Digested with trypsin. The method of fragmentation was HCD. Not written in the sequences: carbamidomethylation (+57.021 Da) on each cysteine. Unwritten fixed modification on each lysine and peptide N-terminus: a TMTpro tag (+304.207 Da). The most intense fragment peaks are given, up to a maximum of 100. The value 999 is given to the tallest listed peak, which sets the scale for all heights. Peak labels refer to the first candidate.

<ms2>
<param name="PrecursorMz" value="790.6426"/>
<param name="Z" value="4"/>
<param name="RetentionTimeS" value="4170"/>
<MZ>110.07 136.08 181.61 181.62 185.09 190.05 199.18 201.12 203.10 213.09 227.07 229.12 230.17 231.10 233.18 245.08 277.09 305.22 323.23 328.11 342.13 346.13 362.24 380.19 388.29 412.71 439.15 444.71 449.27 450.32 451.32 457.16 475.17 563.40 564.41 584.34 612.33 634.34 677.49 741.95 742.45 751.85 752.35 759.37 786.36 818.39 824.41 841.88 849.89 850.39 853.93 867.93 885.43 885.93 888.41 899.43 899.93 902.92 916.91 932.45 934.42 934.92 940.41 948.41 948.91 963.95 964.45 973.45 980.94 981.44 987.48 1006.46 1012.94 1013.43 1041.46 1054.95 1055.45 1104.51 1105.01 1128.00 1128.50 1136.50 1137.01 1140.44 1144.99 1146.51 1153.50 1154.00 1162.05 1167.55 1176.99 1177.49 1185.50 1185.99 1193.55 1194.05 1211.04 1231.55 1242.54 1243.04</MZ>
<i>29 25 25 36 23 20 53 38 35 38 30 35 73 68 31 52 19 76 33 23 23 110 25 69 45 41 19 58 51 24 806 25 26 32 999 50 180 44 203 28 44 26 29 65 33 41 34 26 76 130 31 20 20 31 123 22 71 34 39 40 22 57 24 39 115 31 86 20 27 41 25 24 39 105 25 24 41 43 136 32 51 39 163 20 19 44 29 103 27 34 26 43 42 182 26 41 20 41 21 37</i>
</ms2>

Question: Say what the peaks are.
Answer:
mz,ion
451.32,y1 +K
564.41,y2 +L
677.49,y3 +I
362.24,b1 +G
449.27,b2 +S
612.33,b3 +Y
759.37,b4 +M[+15.9949]
888.41,b5 +E
987.48,b6 +V
1231.55,b8 +ED
948.41,b13++
1012.94,b14++ +E
1185.50,b17++ +TED
824.41,b5-CH4SO
1167.55,b8-CH4SO
849.89,b12-H3PO4++
899.43,b13-H3PO4++
963.95,b14-H3PO4++
1054.95,b15-NH3++
1136.50,b17-H3PO4++
1176.99,b17-NH3++
584.34,a3
201.12,internal EV-CO
203.10,internal ET-CO
213.09,internal ET-H2O
227.07,internal ED-H2O
229.12,internal EV
231.10,internal ET
245.08,internal ED
277.09,internal M[+15.9949]E
328.11,internal TED-H2O
346.13,internal TED
475.17,internal ETED
136.08,immonium Y
305.22,cleaved tag
850.39,b12-H3PO4++ iso1
1055.45,b15-NH3++ iso1
1177.49,b17-NH3++ iso1

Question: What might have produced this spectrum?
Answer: GSYM[+15.9949]EVEDNRS[+79.9663]QVETEDLILK
ID confidence: 99%